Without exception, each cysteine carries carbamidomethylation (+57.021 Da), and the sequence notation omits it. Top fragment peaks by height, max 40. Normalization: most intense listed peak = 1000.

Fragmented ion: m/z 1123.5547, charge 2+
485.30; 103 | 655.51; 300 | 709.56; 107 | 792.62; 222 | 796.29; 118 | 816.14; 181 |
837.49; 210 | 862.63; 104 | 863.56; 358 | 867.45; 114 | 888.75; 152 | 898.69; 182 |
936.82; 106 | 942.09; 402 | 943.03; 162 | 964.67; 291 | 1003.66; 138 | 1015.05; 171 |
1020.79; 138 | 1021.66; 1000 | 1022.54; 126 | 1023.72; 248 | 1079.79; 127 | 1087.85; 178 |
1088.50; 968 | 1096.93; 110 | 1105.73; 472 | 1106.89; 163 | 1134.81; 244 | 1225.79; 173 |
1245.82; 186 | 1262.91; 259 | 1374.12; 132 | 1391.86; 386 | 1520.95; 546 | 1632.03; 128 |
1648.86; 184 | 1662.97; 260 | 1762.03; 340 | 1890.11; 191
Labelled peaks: {"y4": 485.30, "y6 +AV": 655.51, "y7 +H": 792.62, "y8 +A": 863.56, "y9 +T": 964.67, "y10 +G": 1021.66, "y11 +L": 1134.81, "y12 +Q": 1262.91, "y13 +E": 1391.86, "y14 +E": 1520.95, "y15 +Q": 1648.86, "y16++ +F": 898.69, "y17++ +S": 942.09, "y18++ +Y": 1023.72, "b10": 1225.79, "b15": 1662.97, "b16 +V": 1762.03, "b17 +Q": 1890.11, "y10-H2O": 1003.66, "y12-NH3": 1245.82, "y15-NH3": 1632.03, "y15-H2O++": 816.14, "b6-NH3": 709.56, "b7-H2O": 837.49, "y10 isotope": 1022.54}
Candidate peptides:
1. SLYSFQEEQLGTAHAVQMAK[Label:13C(6)15N(2)]: 0.99
Modifications: a heavy SILAC label on K20
Calculated monoisotopic mass: 2245.0929 Da
Mass error: +0.9 ppm
Share of listed intensity explained: 68%
Bonds covered: 16 of 19
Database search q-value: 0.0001
Source protein: Bifunctional protein GlmU (gcaD, A0A0H3KEI8)
Residues: 69-88
Protein's organism: Staphylococcus aureus
Order not fixed by the main ion series: S1-L2, M18-K20

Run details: The sample under study is from Staphylococcus aureus subsp. aureus str. Newman. Sample conditions: strain: Newman; material: cells; medium: chemically defined medium without methionine; treatment: methionine addition after methionine deprivation; dose: 10 mM methionine. Protease for the digest: trypsin. Fragment m/z values are accurate only to about 0.5.